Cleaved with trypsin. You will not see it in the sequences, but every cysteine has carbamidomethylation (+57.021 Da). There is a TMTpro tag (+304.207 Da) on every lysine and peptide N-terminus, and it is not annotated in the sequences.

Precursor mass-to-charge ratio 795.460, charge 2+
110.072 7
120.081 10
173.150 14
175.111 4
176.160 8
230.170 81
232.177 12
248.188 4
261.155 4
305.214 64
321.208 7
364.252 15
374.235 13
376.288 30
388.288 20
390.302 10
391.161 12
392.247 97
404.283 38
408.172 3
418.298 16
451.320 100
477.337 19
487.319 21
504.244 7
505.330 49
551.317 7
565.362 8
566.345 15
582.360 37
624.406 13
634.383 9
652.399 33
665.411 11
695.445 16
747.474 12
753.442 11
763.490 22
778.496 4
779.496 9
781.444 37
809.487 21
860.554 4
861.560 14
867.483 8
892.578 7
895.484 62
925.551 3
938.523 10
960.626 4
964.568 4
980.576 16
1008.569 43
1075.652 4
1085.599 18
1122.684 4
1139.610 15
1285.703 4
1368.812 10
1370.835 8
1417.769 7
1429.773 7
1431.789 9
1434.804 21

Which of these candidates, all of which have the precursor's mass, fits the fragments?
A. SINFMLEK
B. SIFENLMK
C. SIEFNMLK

SIFENLMK (B). Matched b and y ions per candidate: 5 for A, 13 for B and 10 for C.

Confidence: high
Peak identities: {"y1": 451.320, "b1": 392.247, "tag ion": 305.214, "b5": 895.484, "b2": 505.330, "b6": 1008.569, "b4": 781.444, "y2": 582.360, "b3": 652.399, "y4": 809.487, "b2-H2O": 487.319, "a2": 477.337, "y6": 1085.599, "a6": 980.576, "y3": 695.445, "a1": 364.252, "b7": 1139.610, "a3": 624.406, "internal FEN": 391.161, "a4": 753.442, "y5": 938.523, "Imm-F": 120.081, "b3-H2O": 634.383, "internal IFEN": 504.244}